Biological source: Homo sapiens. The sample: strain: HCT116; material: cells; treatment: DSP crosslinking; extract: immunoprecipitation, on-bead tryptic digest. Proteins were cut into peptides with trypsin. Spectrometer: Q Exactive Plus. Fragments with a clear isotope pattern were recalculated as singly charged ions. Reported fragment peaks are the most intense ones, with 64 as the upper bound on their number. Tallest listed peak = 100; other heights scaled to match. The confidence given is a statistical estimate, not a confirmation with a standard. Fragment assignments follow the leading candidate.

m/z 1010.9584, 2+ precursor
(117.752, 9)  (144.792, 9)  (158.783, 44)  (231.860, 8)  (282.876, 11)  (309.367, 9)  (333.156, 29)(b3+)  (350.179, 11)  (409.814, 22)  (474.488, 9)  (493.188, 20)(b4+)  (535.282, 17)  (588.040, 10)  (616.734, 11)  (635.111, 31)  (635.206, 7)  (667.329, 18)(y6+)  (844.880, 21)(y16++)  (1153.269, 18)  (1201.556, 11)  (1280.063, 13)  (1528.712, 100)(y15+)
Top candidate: FGQC[Carbamidomethyl]PGSSSMTLTGNSYVK (0.60)
Precursor neutral mass: 2019.902 Da